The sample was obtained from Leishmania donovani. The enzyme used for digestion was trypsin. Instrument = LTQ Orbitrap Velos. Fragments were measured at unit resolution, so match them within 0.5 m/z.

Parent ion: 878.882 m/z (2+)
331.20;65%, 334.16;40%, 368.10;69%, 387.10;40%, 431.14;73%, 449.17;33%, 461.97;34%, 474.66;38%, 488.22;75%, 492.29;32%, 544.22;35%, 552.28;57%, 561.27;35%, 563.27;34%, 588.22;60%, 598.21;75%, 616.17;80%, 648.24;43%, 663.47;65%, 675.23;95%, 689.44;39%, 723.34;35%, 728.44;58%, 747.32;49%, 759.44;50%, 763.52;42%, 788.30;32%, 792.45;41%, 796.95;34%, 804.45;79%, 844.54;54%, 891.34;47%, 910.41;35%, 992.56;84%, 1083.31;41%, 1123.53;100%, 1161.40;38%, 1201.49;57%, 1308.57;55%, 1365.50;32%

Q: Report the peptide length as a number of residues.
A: 16 residues.

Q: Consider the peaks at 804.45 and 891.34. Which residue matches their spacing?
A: The peaks are 86.89 apart, matching serine (S) with residue mass 87.03.

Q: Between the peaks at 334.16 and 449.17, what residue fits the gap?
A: With a residue mass of 115.03, aspartate (D) matches the gap of 115.01.

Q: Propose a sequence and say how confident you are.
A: EGFDGQMTSENTEVGR
Conf.: confident, 99%

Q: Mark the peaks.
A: {"1123.53": "y10", "675.23": "y6", "992.56": "y9", "804.45": "y7", "488.22": "b5-H2O", "431.14": "b4-H2O", "331.20": "y3", "1308.57": "y12", "747.32": "b7-H2O", "891.34": "y8", "334.16": "b3", "561.27": "y5", "449.17": "b4"}

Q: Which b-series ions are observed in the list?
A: b3 and b4.

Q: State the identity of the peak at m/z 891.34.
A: m/z 891.34 = y8; the last 8 residues (SENTEVGR), charge 1+.

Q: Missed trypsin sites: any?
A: The peptide contains none.